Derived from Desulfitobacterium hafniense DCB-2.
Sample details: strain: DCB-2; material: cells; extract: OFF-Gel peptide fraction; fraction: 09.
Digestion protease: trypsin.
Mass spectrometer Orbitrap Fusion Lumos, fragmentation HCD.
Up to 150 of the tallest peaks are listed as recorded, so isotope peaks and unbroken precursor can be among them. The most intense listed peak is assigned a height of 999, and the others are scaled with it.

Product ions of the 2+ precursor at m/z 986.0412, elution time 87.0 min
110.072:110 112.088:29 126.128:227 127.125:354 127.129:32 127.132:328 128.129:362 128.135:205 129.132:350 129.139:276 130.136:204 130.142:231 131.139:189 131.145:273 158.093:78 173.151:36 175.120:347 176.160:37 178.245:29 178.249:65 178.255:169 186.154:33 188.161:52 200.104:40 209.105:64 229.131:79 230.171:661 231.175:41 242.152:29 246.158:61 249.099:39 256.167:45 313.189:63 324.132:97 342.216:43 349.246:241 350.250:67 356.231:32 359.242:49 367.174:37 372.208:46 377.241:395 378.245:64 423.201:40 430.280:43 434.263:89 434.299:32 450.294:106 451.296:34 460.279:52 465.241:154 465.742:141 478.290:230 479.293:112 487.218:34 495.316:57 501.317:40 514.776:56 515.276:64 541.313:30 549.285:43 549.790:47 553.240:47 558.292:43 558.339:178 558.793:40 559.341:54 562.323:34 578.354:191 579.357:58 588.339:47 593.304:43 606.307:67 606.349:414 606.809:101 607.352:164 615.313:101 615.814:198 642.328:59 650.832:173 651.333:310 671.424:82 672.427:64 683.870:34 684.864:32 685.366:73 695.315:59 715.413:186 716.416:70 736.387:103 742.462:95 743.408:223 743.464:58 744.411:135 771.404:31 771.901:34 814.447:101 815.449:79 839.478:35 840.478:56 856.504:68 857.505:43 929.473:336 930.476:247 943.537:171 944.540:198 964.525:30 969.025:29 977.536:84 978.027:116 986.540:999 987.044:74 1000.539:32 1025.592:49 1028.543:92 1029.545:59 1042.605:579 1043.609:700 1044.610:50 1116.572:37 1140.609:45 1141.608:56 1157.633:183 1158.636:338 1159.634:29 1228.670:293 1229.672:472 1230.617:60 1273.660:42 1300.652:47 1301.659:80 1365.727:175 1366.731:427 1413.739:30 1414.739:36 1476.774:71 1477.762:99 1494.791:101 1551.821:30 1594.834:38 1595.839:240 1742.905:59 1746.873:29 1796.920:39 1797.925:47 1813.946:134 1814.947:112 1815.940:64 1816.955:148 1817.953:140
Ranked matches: {"(+229.16)-FTQHADVSNAIGAALAR": "confident, 99%"}
Monoisotopic mass: 1970.0537 Da | Mass error: +7.2 ppm | Matched intensity: 66% | Cleavages seen: 16 of 16 | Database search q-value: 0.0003 | Source protein: Hydantoinase/oxoprolinase (Dhaf_2734, B8FWE8) | Residues: 445-461 | Organism: Desulfitobacterium hafniense | Residues whose order the peaks leave open: none
Fragment annotation:
110.072,Imm-H
112.088,Imm-R-NH3
126.128,reporter
127.125,reporter
127.129,reporter
127.132,reporter
128.129,reporter
128.135,reporter
129.132,reporter
129.139,reporter
130.136,reporter
130.142,reporter
131.139,reporter
131.145,reporter
158.093,y1-NH3
175.120,y1
200.104,int(GAA)
209.105,int(HA)
229.131,y2-NH3
230.171,whole tag
231.175,whole tag M+1
242.152,int(AIG)
246.158,y2
256.167,int(AAL)
313.189,int(AIGA)
324.132,int(HAD)
342.216,y3-NH3
349.246,a1
350.250,a1 M+1
359.242,y3
367.174,int(TQH)
377.241,b1
378.245,b1 M+1
423.201,int(HADV)
430.280,y4
450.294,a2
451.296,a2 M+1
460.279,b2-H2O
478.290,b2
479.293,b2 M+1
501.317,y5
541.313,y6-NH3
549.285,b8-H2O^2
549.790,b8-H2O^2 M+1
558.292,b8^2
558.339,y6
558.793,b8^2 M+1
559.341,y6 M+1
578.354,a3
579.357,a3 M+1
588.339,b3-H2O
606.307,b9-H2O^2
606.349,b3
607.352,b3 M+1
615.313,b9^2
650.832,b10^2
671.424,y7
672.427,y7 M+1
715.413,a4
716.416,a4 M+1
742.462,y8
743.408,b4
743.464,y8 M+1
744.411,b4 M+1
771.404,b13^2
771.901,b13^2 M+1
814.447,b5
815.449,b5 M+1
839.478,y9-NH3
856.504,y9
857.505,y9 M+1
929.473,b6
930.476,b6 M+1
943.537,y10
944.540,y10 M+1
1028.543,b7
1029.545,b7 M+1
1042.605,y11
1043.609,y11 M+1
1044.610,y11 M+2
1140.609,y12-NH3
1141.608,y12-NH3 M+1
1157.633,y12
1228.670,y13
1300.652,b10
1365.727,y14
1413.739,b11
1414.739,b11 M+1
1476.774,y15-NH3
1594.834,y16